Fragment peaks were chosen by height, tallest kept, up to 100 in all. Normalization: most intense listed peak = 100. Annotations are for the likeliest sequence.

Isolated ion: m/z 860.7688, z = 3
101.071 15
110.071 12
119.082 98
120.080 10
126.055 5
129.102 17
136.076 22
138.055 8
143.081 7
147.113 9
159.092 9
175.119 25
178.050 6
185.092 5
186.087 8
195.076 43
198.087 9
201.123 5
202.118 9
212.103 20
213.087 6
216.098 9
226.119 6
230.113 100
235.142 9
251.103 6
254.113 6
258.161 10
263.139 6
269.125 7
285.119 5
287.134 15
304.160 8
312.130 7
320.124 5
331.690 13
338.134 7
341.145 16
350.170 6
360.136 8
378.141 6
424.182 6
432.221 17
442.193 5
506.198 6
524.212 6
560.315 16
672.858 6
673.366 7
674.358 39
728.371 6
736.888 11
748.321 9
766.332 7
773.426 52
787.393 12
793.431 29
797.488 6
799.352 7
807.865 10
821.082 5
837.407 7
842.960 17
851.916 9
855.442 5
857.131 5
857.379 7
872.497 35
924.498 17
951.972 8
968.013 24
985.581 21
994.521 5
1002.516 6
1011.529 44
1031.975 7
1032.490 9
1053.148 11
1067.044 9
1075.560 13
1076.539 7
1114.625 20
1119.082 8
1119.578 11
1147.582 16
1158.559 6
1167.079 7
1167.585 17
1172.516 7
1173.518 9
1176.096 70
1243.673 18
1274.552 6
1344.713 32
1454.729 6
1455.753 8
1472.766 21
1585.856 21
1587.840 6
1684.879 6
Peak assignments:
ion	m/z
y1+	175.119
y2+	304.160
y3+	432.221
y4+	560.315
y5+	674.358
y6+	773.426
y7+	872.497
y8+	985.581
y9+	1114.625
y10+	1243.673
y11+	1344.713
y11++	672.858
y12+	1472.766
y12++	736.888
y13+	1585.856
y13++	793.431
y14++	842.960
y15++	924.498
y16++	968.013
y17++	1011.529
y18++	1075.560
y19++	1119.082
y20++	1147.582
y21++	1176.096
b2+	230.113
b3+	287.134
y12-NH3+	1455.753
y12-NH3++	728.371
y17-H2O++	1002.516
y18-NH3++	1067.044
y21-H2O++	1167.079
y21-NH3++	1167.585
b2-H2O+	212.103
b2-NH3+	213.087
b3-H2O+	269.125
a2+	202.118
int QG	186.087
int SQ-H2O	198.087
int SQ	216.098
int YV-CO	235.142
int SY	251.103
int YV	263.139
int SSY-H2O	320.124
int SSY	338.134
int SYV	350.170
imm(Q)	101.071
imm(Y)	136.076
y19++ iso1	1119.578
Assignment: TQGGSQSSYVLQTEELVVNKQQ[+0.9840]R - highly likely; TQGGSQSSYVLQTEELVVNKQ[+0.9840]QR - less likely
Modified residues: deamidation on Q22
Theoretical neutral mass: 2579.2827 Da
Share of listed intensity explained: 63%
Bonds covered: 21 of 22
Stretches of unproven order: T1-Q2

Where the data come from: Taxon: Homo sapiens. Recorded for this sample: material: ejaculated spermatozoa. Enzyme: trypsin. Fragmentation was carried out by HCD.